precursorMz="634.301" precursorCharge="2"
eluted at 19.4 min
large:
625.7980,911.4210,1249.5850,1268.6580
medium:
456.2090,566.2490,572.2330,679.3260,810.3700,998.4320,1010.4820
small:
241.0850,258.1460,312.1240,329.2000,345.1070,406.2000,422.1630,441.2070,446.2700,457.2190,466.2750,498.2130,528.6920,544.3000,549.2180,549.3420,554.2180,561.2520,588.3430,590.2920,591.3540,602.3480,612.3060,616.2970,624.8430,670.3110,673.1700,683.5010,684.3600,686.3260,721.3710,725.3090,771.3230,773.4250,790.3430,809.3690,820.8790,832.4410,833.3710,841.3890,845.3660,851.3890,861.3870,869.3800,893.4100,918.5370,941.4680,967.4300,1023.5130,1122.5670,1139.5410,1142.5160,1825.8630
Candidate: QEVTMIC(cam)MQK 99%
PTMs: carbamidomethylation on C7
Chemical formula: C51H90N14O17S3
Theoretical neutral mass: 1266.5771 Da
Explained intensity: 36%
Bond coverage: 6 of 9
Protein: 40S ribosomal protein S4 (AM587_10005782, W2J7R6)
Protein's organism: Phytophthora nicotianae
Identified fragments: 566.2490: y4, 679.3260: y5, 810.3700: y6, 911.4210: y7, 456.2090: y7^2, 1010.4820: y8, 1139.5410: y9, 258.1460: y2-17, 549.2180: y4-17, 893.4100: y7-18, 561.2520: y9-18^2, 241.0850: b2-17, 572.2330: b5-17, 845.3660: b7-17

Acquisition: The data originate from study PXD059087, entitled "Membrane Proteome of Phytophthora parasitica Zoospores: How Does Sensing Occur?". Sample origin: Phytophthora nicotianae. The sample: material: zoospore flagella membrane fraction; time: zoospore stage; medium: V8 liquid medium, then 2% water agar for 7 days, zoospores released in water; extract: membrane-enriched (Mem-PER), SDS-PAGE gel band in-gel tryptic digest. The peptides come from proteins digested with trypsin. Instrument for these spectra: timsTOF Pro.